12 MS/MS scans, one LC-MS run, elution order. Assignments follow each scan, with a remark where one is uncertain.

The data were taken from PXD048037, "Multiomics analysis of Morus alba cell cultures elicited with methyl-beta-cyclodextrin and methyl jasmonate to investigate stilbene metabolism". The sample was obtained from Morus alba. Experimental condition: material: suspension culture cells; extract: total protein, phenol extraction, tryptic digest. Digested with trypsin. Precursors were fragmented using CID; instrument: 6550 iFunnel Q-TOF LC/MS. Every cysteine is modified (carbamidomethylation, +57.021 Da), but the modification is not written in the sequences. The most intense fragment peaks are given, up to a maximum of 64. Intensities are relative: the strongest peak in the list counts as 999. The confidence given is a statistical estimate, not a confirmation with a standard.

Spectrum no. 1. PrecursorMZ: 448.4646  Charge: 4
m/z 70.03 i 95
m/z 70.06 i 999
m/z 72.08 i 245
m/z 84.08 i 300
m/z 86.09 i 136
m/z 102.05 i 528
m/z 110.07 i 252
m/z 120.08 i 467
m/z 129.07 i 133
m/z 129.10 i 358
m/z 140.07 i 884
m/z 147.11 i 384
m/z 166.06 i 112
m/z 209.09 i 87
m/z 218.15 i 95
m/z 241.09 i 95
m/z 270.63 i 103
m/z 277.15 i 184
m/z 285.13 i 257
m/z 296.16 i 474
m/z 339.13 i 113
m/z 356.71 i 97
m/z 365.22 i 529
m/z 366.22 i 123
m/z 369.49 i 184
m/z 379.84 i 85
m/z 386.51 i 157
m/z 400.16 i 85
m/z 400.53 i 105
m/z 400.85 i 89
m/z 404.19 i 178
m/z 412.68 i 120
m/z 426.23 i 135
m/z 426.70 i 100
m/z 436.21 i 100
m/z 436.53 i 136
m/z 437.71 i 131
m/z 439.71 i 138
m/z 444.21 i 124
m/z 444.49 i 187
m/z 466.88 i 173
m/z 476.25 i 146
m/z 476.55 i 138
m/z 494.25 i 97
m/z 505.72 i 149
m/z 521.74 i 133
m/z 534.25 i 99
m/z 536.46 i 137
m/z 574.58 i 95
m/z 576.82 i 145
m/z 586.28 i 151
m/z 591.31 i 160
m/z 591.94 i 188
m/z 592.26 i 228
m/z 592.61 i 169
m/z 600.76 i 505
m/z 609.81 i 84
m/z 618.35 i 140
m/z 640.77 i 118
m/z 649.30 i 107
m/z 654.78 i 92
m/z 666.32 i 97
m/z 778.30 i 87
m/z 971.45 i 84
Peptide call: FHKEEEK(carb)NDPEFAK
Match confidence: tentative
Not ruled out: FHK(carb)EEEKNDPEFAK [doubtful]
Protein: Phosphoglycerate kinase (L484_003013, W9QWX1)
Ion assignments under the best match: {"70.06": "imm P", "84.08": "imm K-NH3", "102.05": "imm E", "110.07": "imm H", "120.08": "imm F", "129.10": "y1-H2O", "147.11": "y1", "218.15": "y2", "285.13": "b2", "296.16": "y5++", "365.22": "y3", "400.85": "b9+++", "444.21": "p-NH3++++", "476.25": "y4-H2O", "494.25": "y4", "534.25": "b8-H2O++", "591.31": "y5", "592.26": "b9-NH3++", "600.76": "b9++", "640.77": "b10-NH3++", "649.30": "b10++", "971.45": "b7"}

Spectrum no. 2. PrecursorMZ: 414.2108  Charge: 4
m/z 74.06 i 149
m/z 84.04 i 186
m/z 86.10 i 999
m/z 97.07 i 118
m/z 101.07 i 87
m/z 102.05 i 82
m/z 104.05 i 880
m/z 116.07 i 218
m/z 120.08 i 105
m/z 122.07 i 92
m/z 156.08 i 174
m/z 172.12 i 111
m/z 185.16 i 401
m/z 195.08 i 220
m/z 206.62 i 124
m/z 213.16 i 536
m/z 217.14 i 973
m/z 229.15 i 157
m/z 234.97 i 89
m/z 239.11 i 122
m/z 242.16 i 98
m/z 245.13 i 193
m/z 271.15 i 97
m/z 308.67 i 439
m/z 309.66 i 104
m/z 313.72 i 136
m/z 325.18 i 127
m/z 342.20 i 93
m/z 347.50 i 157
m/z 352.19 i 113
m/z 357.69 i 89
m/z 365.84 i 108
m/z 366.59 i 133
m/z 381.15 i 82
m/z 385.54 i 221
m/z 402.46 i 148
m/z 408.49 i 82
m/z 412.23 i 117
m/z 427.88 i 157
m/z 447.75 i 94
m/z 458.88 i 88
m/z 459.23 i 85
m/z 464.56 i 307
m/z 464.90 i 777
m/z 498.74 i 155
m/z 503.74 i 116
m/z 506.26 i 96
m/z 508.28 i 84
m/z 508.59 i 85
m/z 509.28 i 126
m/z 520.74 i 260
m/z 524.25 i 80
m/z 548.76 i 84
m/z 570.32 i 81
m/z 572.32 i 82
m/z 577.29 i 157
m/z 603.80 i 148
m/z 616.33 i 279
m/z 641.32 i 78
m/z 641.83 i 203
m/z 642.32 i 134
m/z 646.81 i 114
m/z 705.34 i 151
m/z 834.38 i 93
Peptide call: no confident match

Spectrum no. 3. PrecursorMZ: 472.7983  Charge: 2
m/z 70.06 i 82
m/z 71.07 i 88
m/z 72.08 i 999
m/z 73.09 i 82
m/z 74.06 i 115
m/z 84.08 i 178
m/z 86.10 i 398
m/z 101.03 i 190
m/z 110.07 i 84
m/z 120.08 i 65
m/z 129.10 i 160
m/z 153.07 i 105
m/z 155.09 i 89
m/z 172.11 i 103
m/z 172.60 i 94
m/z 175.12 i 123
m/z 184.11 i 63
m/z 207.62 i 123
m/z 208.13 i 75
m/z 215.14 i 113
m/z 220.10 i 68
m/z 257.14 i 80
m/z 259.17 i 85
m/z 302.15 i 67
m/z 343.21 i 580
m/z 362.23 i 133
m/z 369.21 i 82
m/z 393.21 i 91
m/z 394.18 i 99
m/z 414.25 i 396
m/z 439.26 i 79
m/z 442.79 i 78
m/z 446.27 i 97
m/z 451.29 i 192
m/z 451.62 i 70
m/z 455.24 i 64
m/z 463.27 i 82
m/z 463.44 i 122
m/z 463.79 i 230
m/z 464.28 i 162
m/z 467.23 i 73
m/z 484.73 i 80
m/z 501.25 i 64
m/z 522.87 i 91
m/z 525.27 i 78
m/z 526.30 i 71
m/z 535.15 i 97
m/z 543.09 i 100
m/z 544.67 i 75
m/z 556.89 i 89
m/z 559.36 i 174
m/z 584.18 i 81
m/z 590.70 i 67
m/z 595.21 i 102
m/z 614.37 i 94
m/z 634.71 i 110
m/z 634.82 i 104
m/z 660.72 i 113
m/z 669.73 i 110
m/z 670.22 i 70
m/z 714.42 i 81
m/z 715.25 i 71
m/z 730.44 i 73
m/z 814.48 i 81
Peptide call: LTK(carb)LTGLR
Match confidence: tentative
Ion assignments: {"74.06": "imm T", "86.10": "imm L/I", "175.12": "y1", "215.14": "b2", "369.21": "b3-NH3", "446.27": "y4", "463.79": "p-H2O++", "464.28": "p-NH3++", "559.36": "y5", "730.44": "y6", "814.48": "y7-NH3"}

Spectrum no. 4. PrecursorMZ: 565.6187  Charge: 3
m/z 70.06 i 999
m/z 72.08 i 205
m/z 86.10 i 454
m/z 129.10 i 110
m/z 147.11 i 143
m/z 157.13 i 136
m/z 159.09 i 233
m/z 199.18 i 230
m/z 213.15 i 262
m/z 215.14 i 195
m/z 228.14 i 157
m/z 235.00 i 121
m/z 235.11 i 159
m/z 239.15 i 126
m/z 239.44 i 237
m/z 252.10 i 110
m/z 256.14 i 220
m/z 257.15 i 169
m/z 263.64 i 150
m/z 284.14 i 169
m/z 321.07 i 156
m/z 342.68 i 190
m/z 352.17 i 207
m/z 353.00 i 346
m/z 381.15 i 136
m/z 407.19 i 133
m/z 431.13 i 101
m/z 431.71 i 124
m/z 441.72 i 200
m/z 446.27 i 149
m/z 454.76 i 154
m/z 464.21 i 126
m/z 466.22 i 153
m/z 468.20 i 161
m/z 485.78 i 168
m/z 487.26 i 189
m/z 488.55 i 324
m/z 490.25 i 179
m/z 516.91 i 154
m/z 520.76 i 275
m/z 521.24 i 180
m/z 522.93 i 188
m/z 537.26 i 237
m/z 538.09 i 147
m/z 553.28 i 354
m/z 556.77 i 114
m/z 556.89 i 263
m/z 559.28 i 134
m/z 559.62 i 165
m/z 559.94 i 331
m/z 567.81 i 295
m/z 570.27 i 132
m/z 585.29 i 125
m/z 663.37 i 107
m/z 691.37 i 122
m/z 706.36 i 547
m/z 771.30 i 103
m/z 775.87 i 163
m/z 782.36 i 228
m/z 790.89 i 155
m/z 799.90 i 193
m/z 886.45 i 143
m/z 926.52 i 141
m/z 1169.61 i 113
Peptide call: PWFRPENLEHNQK
Match confidence: fairly confident
Mass error: +1.1 ppm | Protein: NADP-dependent oxidoreductase domain-containing protein (L484_022319, W9QJ44)
Ion assignments: {"70.06": "imm P", "86.10": "imm L/I", "129.10": "y1-H2O", "147.11": "y1", "159.09": "imm W", "256.14": "a2", "263.64": "y4++", "284.14": "b2", "342.68": "b5++", "381.15": "internal-EHN", "441.72": "y7++", "490.25": "internal-WFR", "520.76": "b8++", "559.62": "p-H2O+++", "559.94": "p-NH3+++", "585.29": "b9++", "706.36": "y11++", "790.89": "y12-NH3++"}

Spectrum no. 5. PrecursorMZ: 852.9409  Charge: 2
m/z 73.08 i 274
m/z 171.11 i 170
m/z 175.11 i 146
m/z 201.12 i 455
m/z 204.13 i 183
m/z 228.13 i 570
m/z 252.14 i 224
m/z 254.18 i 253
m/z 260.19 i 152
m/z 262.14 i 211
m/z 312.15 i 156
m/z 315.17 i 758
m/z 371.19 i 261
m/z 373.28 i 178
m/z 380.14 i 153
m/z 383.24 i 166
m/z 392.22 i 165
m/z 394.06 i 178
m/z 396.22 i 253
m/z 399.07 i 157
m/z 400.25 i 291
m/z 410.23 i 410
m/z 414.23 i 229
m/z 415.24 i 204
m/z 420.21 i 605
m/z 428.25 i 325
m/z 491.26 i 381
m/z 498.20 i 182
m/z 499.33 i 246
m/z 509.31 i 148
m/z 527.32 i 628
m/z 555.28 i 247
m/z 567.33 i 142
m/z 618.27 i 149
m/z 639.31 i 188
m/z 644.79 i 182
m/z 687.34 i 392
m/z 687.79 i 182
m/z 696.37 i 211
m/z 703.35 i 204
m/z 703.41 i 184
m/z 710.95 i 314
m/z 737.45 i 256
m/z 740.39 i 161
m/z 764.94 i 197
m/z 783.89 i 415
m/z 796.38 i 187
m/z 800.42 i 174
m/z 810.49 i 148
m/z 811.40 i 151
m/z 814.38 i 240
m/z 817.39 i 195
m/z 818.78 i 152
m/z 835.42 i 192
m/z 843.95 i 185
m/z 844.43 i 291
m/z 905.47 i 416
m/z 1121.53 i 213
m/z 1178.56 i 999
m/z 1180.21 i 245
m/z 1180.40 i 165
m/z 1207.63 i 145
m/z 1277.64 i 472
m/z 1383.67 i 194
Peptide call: LNSLVGSESDVLASASR
Match confidence: confident
Mass error: -1.0 ppm | Protein: Protein disulfide-isomerase (L484_007658, W9RV77)
Ion assignments: {"201.12": "internal-SL", "228.13": "b2", "315.17": "b3", "400.25": "a4", "410.23": "b4-H2O", "420.21": "y4", "428.25": "b4", "491.26": "y5", "509.31": "b5-H2O", "527.32": "b5", "639.31": "y13++", "687.34": "y14-NH3++", "703.41": "y7", "800.42": "b8", "843.95": "p-H2O++", "844.43": "p-NH3++", "905.47": "y9", "1121.53": "y11", "1178.56": "y12", "1277.64": "y13"}

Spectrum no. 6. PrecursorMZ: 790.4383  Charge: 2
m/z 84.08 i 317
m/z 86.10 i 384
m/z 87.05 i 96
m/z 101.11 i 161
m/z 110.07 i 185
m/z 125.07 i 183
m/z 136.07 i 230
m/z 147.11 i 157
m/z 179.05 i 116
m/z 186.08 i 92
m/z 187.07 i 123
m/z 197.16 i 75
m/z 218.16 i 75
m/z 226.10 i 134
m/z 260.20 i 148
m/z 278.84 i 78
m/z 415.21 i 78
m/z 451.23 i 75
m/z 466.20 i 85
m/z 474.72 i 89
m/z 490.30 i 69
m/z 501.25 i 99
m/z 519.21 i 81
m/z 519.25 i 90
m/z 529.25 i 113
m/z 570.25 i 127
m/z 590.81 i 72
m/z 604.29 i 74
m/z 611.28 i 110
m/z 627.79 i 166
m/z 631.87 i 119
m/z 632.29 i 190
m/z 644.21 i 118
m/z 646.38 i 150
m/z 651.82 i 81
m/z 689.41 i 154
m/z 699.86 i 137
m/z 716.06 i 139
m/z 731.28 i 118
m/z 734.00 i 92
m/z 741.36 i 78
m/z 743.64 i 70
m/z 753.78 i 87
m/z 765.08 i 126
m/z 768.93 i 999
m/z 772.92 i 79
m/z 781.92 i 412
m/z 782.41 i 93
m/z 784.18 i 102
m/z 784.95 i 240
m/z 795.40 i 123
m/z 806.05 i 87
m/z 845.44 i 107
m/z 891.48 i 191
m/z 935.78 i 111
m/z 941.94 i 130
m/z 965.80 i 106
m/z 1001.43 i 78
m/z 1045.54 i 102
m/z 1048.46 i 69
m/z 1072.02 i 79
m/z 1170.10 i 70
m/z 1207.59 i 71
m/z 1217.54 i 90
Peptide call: no peptide assigned

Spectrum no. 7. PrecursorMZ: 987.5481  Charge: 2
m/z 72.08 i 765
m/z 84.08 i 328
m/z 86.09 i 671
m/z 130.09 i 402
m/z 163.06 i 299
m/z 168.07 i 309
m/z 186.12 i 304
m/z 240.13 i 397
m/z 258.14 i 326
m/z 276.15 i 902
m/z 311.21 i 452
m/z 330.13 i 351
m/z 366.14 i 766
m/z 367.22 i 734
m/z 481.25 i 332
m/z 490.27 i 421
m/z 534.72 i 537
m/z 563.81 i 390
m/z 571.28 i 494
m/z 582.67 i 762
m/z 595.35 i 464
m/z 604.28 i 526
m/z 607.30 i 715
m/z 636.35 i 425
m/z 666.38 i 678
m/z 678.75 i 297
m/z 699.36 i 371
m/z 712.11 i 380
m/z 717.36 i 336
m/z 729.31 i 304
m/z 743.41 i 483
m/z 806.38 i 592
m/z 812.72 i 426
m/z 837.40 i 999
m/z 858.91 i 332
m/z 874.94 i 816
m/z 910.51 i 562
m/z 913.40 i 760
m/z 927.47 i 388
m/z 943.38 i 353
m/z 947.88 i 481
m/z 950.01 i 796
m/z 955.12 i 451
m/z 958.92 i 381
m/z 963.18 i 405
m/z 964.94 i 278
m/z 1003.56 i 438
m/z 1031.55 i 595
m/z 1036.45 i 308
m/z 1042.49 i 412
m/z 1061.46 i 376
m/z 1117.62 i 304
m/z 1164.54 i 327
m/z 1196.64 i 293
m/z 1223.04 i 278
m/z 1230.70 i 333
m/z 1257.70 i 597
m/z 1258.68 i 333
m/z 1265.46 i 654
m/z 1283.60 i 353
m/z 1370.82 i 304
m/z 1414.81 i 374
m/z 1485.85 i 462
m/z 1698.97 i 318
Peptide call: ILRPDATYTILIDNVEK
Match confidence: tentative
Ion assignments: {"72.08": "imm V", "86.09": "imm L/I", "130.09": "y1-NH3", "276.15": "y2", "563.81": "b10-H2O++", "595.35": "b5", "604.28": "y5", "666.38": "b6", "699.36": "y6-H2O", "717.36": "y6", "743.41": "b13++", "1031.55": "b9", "1257.70": "b11", "1370.82": "b12", "1485.85": "b13", "1698.97": "b15"}

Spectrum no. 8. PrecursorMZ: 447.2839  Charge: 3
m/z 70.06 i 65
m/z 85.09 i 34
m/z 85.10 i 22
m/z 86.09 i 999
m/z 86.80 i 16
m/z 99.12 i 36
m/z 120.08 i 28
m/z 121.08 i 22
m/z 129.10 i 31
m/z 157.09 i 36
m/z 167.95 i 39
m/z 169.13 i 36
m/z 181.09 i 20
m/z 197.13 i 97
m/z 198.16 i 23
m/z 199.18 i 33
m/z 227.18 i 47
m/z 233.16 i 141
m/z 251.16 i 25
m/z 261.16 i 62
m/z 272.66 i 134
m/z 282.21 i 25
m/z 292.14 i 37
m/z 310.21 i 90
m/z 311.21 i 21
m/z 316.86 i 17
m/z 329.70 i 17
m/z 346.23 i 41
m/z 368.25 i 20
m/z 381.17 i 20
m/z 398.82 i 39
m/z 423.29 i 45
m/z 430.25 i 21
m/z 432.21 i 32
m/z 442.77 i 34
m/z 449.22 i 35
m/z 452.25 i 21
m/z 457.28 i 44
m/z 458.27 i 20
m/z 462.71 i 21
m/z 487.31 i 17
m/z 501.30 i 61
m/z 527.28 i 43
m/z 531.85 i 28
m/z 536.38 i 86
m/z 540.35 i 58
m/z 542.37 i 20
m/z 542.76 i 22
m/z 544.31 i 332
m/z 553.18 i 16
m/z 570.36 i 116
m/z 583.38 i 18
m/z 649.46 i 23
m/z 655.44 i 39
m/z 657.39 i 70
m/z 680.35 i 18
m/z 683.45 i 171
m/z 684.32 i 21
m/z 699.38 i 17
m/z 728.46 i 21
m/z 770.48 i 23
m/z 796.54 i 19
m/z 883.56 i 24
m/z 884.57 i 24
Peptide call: LFPVILLPK(carb)EK
Match confidence: tentative
Not ruled out: LFPVILLPKEK(carb) [doubtful]
Protein: Adenosine kinase (L484_013051, W9SI26)
Ion assignments under the best match: {"70.06": "imm P", "86.09": "imm L/I", "120.08": "imm F", "129.10": "y1-H2O", "169.13": "internal-PV-CO", "197.13": "internal-PV", "227.18": "internal-IL", "233.16": "a2", "261.16": "b2", "272.66": "y4++", "310.21": "internal-PVI", "423.29": "internal-PVIL", "457.28": "b4", "527.28": "y4-NH3", "536.38": "internal-PVILL", "540.35": "y9++", "542.37": "a5", "544.31": "y4", "570.36": "b5", "657.39": "y5", "683.45": "b6", "770.48": "y6", "796.54": "b7", "883.56": "y7"}

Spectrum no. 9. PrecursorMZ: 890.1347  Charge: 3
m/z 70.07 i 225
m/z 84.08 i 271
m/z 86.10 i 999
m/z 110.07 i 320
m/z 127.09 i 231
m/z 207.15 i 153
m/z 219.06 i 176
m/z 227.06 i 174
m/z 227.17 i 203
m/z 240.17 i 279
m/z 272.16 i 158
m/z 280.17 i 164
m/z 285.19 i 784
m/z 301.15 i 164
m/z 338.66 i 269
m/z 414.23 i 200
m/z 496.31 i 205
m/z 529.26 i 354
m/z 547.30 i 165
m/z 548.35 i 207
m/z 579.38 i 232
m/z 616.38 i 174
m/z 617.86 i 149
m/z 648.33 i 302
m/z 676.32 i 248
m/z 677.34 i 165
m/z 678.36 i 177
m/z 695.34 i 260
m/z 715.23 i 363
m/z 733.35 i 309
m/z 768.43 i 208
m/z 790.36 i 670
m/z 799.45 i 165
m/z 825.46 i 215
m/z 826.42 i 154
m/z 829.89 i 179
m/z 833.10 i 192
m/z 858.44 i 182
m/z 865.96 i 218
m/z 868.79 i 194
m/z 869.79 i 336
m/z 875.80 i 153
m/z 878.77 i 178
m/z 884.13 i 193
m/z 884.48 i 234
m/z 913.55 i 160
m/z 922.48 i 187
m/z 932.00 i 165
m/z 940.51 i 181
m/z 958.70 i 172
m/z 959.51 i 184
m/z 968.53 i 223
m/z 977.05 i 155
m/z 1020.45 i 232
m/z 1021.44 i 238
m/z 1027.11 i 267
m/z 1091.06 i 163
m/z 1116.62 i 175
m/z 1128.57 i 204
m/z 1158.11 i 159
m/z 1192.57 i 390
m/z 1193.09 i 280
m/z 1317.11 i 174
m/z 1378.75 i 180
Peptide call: (carb)-IKEDPSLKPILEEIETGGPAAMMR
Match confidence: doubtful
Not ruled out: IK(carb)EDPSLKPILEEIETGGPAAMMR [doubtful]
Ion assignments under the best match: {"70.07": "imm P", "84.08": "imm K-NH3", "86.10": "imm L/I", "285.19": "b2", "338.66": "y6++", "414.23": "b3", "529.26": "b4", "676.32": "y6", "695.34": "b6-H2O", "733.35": "y7", "768.43": "b13++", "790.36": "y8", "826.42": "b7", "884.13": "p-H2O+++", "959.51": "b17-H2O++", "1020.45": "y10", "1192.57": "y22++"}

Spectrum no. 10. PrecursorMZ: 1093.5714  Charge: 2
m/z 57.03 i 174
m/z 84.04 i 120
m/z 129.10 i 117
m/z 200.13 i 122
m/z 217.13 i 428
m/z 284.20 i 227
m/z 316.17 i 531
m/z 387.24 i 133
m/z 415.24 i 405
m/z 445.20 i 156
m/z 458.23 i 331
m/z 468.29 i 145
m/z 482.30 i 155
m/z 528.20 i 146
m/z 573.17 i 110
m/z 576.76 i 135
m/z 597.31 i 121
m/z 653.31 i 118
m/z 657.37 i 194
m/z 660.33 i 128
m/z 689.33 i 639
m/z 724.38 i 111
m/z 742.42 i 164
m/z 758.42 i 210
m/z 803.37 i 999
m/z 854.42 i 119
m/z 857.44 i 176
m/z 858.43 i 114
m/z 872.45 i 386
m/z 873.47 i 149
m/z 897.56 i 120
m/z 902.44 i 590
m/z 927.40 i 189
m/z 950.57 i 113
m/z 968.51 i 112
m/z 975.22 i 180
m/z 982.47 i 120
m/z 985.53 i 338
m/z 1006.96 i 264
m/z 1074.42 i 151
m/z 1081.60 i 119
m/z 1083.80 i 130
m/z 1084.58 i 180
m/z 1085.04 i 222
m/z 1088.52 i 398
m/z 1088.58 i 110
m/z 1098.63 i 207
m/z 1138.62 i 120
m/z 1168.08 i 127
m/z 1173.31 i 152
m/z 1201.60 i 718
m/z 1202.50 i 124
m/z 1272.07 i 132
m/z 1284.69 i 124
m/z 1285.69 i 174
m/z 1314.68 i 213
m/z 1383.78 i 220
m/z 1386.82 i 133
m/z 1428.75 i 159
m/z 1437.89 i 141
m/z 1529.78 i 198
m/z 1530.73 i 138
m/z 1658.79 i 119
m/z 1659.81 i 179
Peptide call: MLAVLETNILWVNPN(deam)CGLK
Match confidence: fairly confident
Mass error: +0.3 ppm | Protein: 5-methyltetrahydropteroyltriglutamate--homocysteine S-methyltransferase (L484_003436, W9RLB1)
Ion assignments: {"84.04": "imm E-H2O", "129.10": "y1-H2O", "217.13": "a2", "284.20": "internal-LAV", "316.17": "b3", "387.24": "a4", "415.24": "b4", "458.23": "internal-LETN", "657.37": "b6", "689.33": "y6", "758.42": "b7", "803.37": "y7", "872.45": "b8", "902.44": "y8", "968.51": "b9-NH3", "985.53": "b9", "1081.60": "b10-NH3", "1084.58": "p-H2O++", "1085.04": "p-NH3++", "1088.52": "y9", "1098.63": "b10", "1201.60": "y10", "1284.69": "b11", "1285.69": "b11 M+1", "1314.68": "y11", "1383.78": "b12", "1428.75": "y12", "1529.78": "y13", "1658.79": "y14"}

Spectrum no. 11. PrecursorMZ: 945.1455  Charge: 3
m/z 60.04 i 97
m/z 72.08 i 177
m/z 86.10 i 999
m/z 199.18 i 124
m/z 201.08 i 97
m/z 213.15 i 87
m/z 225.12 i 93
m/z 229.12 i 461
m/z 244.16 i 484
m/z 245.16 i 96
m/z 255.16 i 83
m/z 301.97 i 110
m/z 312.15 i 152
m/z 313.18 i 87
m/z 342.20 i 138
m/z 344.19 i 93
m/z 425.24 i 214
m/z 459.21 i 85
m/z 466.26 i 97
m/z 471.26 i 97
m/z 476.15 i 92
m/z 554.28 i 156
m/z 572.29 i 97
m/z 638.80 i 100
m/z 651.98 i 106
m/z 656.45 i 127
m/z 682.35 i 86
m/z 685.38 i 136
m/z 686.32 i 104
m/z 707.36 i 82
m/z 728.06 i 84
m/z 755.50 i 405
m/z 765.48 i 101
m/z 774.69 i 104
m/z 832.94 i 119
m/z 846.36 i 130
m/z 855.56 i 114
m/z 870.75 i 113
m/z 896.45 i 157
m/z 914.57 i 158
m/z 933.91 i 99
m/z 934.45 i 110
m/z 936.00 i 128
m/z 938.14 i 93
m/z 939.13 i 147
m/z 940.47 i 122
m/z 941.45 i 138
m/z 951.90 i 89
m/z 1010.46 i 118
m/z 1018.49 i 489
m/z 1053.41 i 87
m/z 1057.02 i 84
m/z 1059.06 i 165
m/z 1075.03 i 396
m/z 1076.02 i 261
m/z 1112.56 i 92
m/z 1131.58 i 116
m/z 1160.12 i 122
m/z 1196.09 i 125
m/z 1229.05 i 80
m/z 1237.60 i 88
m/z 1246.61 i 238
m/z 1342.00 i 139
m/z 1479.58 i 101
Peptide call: LDITELLEDLDAEEDENVVVTLVPK and a sodium ion in place of a proton (+21.982 Da), position not fixed by the fragments
Match confidence: tentative
Ion assignments: {"72.08": "imm V", "86.10": "imm L/I", "229.12": "b2", "244.16": "y2", "313.18": "internal-NVV", "342.20": "b3", "425.24": "b4-H2O", "459.21": "internal-DITE", "554.28": "b5-H2O", "572.29": "b5", "656.45": "y6", "682.35": "y12++", "685.38": "b6", "755.50": "y7", "896.45": "y16++", "939.13": "p-H2O+++", "1018.49": "y18++", "1075.03": "y19++", "1131.58": "y20++", "1196.09": "y21++", "1237.60": "y22-H2O++", "1246.61": "y22++"}

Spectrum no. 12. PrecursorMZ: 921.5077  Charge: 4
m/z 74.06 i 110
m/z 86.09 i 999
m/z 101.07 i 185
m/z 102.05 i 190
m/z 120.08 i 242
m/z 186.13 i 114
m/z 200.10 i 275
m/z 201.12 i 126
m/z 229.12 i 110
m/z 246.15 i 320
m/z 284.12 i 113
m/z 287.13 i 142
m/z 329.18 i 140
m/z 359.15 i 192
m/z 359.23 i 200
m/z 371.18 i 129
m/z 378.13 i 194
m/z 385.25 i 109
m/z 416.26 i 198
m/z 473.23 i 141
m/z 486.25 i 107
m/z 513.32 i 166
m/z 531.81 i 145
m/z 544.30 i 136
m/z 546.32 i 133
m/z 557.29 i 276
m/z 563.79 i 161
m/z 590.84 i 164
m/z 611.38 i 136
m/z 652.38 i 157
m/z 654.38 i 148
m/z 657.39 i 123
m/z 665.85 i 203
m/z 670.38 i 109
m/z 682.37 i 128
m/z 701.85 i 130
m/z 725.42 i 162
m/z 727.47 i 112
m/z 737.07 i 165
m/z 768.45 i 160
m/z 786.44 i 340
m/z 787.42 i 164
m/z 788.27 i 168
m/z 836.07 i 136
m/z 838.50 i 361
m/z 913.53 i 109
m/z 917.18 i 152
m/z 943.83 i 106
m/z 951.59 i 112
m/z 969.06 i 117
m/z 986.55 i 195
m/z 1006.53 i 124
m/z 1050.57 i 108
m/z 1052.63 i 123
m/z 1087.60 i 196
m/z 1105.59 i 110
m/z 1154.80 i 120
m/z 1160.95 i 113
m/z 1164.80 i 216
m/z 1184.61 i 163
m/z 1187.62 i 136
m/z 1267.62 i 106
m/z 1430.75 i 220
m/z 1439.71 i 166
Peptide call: no reliable match